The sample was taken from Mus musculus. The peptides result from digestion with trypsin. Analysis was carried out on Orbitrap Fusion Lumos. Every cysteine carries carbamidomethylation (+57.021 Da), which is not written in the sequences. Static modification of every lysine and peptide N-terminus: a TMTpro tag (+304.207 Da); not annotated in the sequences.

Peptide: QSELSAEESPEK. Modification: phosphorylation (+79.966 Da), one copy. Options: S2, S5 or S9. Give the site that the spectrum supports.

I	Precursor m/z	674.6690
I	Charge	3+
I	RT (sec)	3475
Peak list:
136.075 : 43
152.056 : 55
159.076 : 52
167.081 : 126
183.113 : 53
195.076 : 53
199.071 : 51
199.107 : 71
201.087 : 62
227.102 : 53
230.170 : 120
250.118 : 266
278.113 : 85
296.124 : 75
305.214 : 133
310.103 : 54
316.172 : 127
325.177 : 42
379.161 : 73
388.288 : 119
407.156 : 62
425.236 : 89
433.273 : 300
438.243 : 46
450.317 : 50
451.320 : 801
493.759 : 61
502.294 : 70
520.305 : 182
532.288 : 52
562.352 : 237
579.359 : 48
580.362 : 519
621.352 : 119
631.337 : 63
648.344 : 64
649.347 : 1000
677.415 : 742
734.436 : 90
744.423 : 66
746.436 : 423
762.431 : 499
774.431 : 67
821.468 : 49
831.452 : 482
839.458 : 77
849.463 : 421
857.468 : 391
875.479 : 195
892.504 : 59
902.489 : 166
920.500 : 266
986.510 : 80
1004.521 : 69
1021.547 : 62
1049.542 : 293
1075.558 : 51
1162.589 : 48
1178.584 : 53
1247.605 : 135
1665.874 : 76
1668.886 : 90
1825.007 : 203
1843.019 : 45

The modification is assigned to S9: QSELSAEES[Phospho]PEK. Putting the modification on S9 matches b5 at 849.463, b6 at 920.500 and b7 at 1049.542; putting it on S5 does not. On the basis of b3 at 649.347, b4 at 762.431 and b5 at 849.463, the site that fits is S9, not S2.

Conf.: almost certain, 99%
Peak assignments: 649.347 -> b3 | 451.320 -> y1 | 677.415 -> y3 | 580.362 -> y2 | 762.431 -> b4 | 831.452 -> b5-H2O | 746.436 -> y4-H3PO4 | 849.463 -> b5 | 433.273 -> b1 | 1049.542 -> b7 | 920.500 -> b6 | 562.352 -> y2-H2O | 875.479 -> y5-H3PO4 | 520.305 -> b2 | 902.489 -> b6-H2O | 1247.605 -> b9-H3PO4 | 305.214 -> intact tag | 621.352 -> a3 | 734.436 -> a4 | 199.107 -> internal PE-CO | 502.294 -> b2-H2O | 1004.521 -> y6-H3PO4 | 744.423 -> b4-H2O | 631.337 -> b3-H2O | 201.087 -> internal AE | 1021.547 -> a7 | 892.504 -> a6 | 1178.584 -> b8 | 227.102 -> internal PE | 159.076 -> internal SA | 1075.558 -> y7-H3PO4 | 821.468 -> a5 | 1162.589 -> y8-H3PO4 | 438.243 -> y5-H3PO4^2